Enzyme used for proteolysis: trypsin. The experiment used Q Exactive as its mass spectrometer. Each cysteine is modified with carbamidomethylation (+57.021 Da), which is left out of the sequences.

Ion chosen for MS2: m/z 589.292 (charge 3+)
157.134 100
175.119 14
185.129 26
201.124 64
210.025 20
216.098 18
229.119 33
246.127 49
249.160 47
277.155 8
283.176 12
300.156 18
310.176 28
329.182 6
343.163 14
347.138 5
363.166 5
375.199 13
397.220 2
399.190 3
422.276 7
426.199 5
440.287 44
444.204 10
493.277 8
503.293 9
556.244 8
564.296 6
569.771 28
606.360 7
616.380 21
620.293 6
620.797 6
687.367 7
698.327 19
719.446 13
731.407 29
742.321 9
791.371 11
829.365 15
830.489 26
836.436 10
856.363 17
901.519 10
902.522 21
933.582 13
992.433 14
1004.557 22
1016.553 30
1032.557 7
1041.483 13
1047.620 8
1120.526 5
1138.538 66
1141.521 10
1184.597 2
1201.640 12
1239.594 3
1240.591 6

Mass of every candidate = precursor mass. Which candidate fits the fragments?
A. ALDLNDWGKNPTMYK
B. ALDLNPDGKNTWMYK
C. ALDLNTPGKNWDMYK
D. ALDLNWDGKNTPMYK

Answer: C
Matches among the b and y ions: 6 for A, 6 for B, 12 for C and 6 for D.

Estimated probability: 99%
Matched peaks:
157.134 a2
185.129 b2
283.176 int(PGK)
300.156 b3
310.176 y2
329.182 int(LNT)
343.163 int(DLN)
397.220 int(PGKN)
556.244 y4
569.771 y9++
620.293 y10++
620.797 y10++ iso1
698.327 int(PGKNWD)
742.321 y5
791.371 y13++
856.363 y6
1041.483 y8
1120.526 y9-H2O
1138.538 y9
1239.594 y10